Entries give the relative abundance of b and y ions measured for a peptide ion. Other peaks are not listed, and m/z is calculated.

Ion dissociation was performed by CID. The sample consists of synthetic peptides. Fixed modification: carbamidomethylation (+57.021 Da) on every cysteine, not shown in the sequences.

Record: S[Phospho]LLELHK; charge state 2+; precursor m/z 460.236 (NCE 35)
147.113:14 [y1]
281.090:12 [b2]
284.172:20 [y2]
320.195:14 [y5++]
376.737:75 [y6++]
387.183:7 [b6++]
394.174:44 [b3]
397.256:50 [y3]
523.216:10 [b4]
526.298:100 [y4]
636.300:4 [b5]
639.382:92 [y5]
752.466:13 [y6]
773.359:31 [b6]

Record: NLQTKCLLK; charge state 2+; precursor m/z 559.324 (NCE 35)
228.134:18 [b2]
260.197:12 [y2]
356.193:18 [b3]
373.281:9 [y3]
429.729:3 [b7++]
445.760:38 [y7++]
457.241:12 [b4]
502.302:53 [y8++]
533.312:56 [y4]
585.336:3 [b5]
661.407:26 [y5]
745.366:12 [b6]
762.454:94 [y6]
858.450:26 [b7]
890.513:100 [y7]
971.534:50 [b8]

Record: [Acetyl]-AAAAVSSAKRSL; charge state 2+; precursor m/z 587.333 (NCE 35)
185.092:16 [b2]
256.129:57 [b3]
327.166:70 [b4]
375.235:22 [y3]
424.253:13 [y8++]
426.235:24 [b5]
459.772:18 [y9++]
478.270:17 [b10++]
495.291:14 [y10++]
503.330:13 [y4]
513.267:12 [b6]
521.786:4 [b11++]
530.809:59 [y11++]
574.367:12 [y5]
661.399:29 [y6]
748.431:100 [y7]
847.500:43 [y8]
918.537:22 [y9]
955.532:1 [b10]
989.574:3 [y10]

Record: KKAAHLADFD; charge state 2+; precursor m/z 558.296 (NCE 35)
257.197:3 [b2]
281.113:29 [y2]
325.211:1 [b6++]
328.234:4 [b3]
360.729:3 [b7++]
394.682:2 [y7++]
396.140:4 [y3]
399.271:9 [b4]
418.243:43 [b8++]
430.201:2 [y8++]
467.177:6 [y4]
491.777:100 [b9++]
494.248:8 [y9++]
536.330:23 [b5]
580.261:7 [y5]
649.414:26 [b6]
717.320:13 [y6]
720.452:23 [b7]
788.357:7 [y7]
835.478:50 [b8]
859.394:17 [y8]
982.547:1 [b9]
987.489:21 [y9]

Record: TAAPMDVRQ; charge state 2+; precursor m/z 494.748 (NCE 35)
147.076:7 [y1]
173.092:24 [b2]
244.129:38 [b3]
259.140:1 [y4++]
303.178:8 [y2]
341.182:2 [b4]
373.187:99 [y6++]
402.246:20 [y3]
408.705:100 [y7++]
421.713:3 [b8++]
444.224:7 [y8++]
472.222:15 [b5]
517.273:2 [y4]
587.249:3 [b6]
648.313:5 [y5]
686.318:6 [b7]
745.366:95 [y6]
816.403:22 [y7]
842.419:14 [b8]

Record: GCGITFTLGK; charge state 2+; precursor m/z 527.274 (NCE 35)
204.134:7 [y2]
218.059:24 [b2]
275.081:18 [b3]
317.218:6 [y3]
388.165:30 [b4]
418.266:12 [y4]
489.213:9 [b5]
498.763:6 [y9++]
565.334:21 [y5]
636.281:5 [b6]
666.382:100 [y6]
737.329:3 [b7]
779.466:16 [y7]
836.488:97 [y8]
850.413:8 [b8]
907.434:2 [b9]

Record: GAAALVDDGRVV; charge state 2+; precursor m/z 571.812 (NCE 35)
200.103:4 [b3]
217.155:10 [y2]
271.140:13 [b4]
330.669:6 [y6++]
373.256:4 [y3]
384.224:38 [b5]
430.277:12 [y4]
436.745:5 [y8++]
463.738:93 [b10++]
472.264:7 [y9++]
483.293:49 [b6]
507.783:7 [y10++]
513.272:100 [b11++]
543.301:10 [y11++]
545.304:14 [y5]
598.320:7 [b7]
660.331:67 [y6]
713.346:7 [b8]
759.400:70 [y7]
770.368:3 [b9]
872.484:22 [y8]
926.469:45 [b10]
943.521:5 [y9]
1025.537:13 [b11]

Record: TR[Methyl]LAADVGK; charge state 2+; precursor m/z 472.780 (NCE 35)
147.113:4 [y1]
204.134:11 [y2]
303.203:67 [y3]
456.293:1 [b4]
527.330:2 [b5]
560.304:1 [y6]
642.357:100 [b6]
673.388:2 [y7]
741.425:16 [b7]
798.447:13 [b8]

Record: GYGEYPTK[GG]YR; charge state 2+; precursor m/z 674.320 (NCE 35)
221.092:2 [b2]
278.114:3 [b3]
338.182:8 [y2]
389.714:7 [y5++]
407.156:8 [b4]
471.246:12 [y6++]
535.767:1 [y7++]
564.278:21 [y8++]
570.219:18 [b5]
580.320:3 [y3]
645.809:3 [y9++]
681.368:4 [y4]
768.320:1 [b7]
778.421:100 [y5]
941.484:32 [y6]
1010.458:5 [b8]
1070.526:1 [y7]
1127.548:3 [y8]
1173.521:2 [b9]

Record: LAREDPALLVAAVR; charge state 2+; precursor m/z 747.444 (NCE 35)
341.230:3 [b3]
416.262:1 [y4]
433.740:1 [b8++]
470.272:2 [b4]
490.282:1 [b9++]
515.330:2 [y5]
539.816:1 [b10++]
575.335:2 [b11++]
585.299:87 [b5]
610.854:2 [b12++]
628.414:2 [y6]
655.383:1 [y12++]
690.902:2 [y13++]
741.498:1 [y7]
812.535:1 [y8]
866.473:3 [b8]
909.588:100 [y9]
979.557:2 [b9]
1024.615:4 [y10]
1078.625:2 [b10]
1149.663:1 [b11]
1153.658:4 [y11]
1220.700:2 [b12]
1319.768:4 [b13]

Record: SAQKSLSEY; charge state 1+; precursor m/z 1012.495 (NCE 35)
287.135:2 [b3]
311.124:2 [y2]
398.156:4 [y3]
415.230:11 [b4]
502.262:20 [b5]
598.272:6 [y5]
615.346:52 [b6]
702.378:33 [b7]
726.367:37 [y6]
831.421:100 [b8]
854.425:15 [y7]
925.463:1 [y8]

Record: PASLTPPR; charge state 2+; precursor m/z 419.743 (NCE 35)
169.097:27 [b2]
175.119:3 [y1]
256.129:13 [b3]
272.172:2 [y2]
369.224:90 [y3]
470.272:94 [y4]
583.356:19 [y5]
670.388:100 [y6]
741.425:15 [y7]

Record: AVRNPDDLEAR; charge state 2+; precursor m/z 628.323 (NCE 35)
246.156:42 [y2]
327.214:8 [b3]
375.199:2 [y3]
441.257:10 [b4]
488.283:83 [y4]
505.749:3 [b9++]
541.267:1 [b10++]
543.270:4 [y9++]
603.310:42 [y5]
653.337:44 [b6]
718.337:2 [y6]
768.363:100 [b7]
815.389:24 [y7]
881.448:6 [b8]
929.432:15 [y8]
1010.490:56 [b9]
1081.527:9 [b10]